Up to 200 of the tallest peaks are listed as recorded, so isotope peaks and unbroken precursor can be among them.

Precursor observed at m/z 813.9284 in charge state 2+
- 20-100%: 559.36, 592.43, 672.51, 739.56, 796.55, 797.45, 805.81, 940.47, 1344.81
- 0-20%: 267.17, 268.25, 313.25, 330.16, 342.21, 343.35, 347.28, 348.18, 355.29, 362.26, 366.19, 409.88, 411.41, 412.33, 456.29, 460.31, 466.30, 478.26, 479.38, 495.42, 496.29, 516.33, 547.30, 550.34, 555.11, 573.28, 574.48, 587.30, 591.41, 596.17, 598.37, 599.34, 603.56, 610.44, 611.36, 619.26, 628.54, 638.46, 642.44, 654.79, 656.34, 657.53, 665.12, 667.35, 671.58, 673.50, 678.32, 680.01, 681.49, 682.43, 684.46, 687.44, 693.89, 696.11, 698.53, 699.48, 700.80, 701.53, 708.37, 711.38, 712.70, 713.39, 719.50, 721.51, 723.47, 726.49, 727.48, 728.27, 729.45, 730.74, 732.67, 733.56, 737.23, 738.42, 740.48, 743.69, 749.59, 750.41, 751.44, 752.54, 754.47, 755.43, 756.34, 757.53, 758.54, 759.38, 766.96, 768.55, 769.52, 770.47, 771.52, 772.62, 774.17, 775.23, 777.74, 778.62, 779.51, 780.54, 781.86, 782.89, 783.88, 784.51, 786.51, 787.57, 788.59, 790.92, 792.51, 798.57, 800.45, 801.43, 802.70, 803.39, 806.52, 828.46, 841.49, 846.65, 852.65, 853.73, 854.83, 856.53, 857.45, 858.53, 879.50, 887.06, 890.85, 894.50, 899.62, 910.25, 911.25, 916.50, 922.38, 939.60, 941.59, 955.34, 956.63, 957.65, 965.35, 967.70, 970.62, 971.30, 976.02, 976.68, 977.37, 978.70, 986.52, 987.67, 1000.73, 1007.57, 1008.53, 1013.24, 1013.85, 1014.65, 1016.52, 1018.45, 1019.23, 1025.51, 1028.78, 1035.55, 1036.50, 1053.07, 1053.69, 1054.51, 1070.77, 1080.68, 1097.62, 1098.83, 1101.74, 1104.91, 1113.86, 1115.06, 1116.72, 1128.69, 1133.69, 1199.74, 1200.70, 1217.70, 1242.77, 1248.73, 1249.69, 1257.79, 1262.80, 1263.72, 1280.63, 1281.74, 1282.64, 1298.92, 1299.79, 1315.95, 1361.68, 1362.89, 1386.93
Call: TLNANGTVVFDPNVR(+10) (prob. 30%)
Precursor neutral mass: 1625.842 Da
Labelled peaks: 495.42 -> y4+ | 592.43 -> y5-H2O+ | 610.44 -> y5+ | 672.51 -> b7+ | 673.50 -> b7+ M+1 | 739.56 -> y6-H2O+ | 740.48 -> y6-H2O+ M+1 | 757.53 -> y6+ | 771.52 -> b8+ | 772.62 -> b8+ M+1 | 856.53 -> y7+

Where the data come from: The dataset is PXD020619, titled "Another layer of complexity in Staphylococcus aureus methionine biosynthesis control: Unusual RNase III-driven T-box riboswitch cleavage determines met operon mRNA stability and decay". The sample derives from Staphylococcus aureus subsp. aureus str. Newman. The sample was digested using trypsin. Peptides were fragmented with CID. MS2 resolution: low (0.5 m/z tolerance).